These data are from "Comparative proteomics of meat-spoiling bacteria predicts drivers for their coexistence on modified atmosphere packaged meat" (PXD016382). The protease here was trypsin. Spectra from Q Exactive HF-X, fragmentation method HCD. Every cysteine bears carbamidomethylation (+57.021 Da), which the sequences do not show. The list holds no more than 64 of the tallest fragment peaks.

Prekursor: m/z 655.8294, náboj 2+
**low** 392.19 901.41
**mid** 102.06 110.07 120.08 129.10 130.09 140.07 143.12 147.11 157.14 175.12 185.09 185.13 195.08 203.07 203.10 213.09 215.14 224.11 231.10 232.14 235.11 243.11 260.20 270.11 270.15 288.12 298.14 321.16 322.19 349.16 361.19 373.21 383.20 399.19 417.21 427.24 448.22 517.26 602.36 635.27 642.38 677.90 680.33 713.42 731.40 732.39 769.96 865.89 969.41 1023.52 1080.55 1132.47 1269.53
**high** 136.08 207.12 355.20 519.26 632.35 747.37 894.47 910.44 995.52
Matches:
#1 ETGLYDLASEGR: 0.90
Molecular formula: C55H87N15O22; Precursor error: +22.3 ppm; Cleavages seen: 10 of 11; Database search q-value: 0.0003; Protein match: Enolase (eno, A0A2R7ZY60); Position in protein: 252-263; Protein's organism: Carnobacterium divergens
Assigned peaks:
m/z 175.12: y1
m/z 232.14: y2
m/z 361.19: y3
m/z 448.22: y4
m/z 519.26: y5
m/z 632.35: y6
m/z 747.37: y7
m/z 910.44: y8
m/z 1023.52: y9
m/z 1080.55: y10
m/z 231.10: b2
m/z 288.12: b3
m/z 213.09: b2-H2O
m/z 270.11: b3-H2O
m/z 383.20: b4-H2O
m/z 102.06: a1
m/z 203.10: a2
m/z 157.14: internal LA-CO
m/z 185.13: internal LA
m/z 392.19: internal LYD
m/z 136.08: Y immonium
Likely interfering peptide: YASGGFIHYCEYPNMR [z=3] - b2 235.11, y4 517.26, y5 680.33, y7 969.41, y8 1132.47, y9 1269.53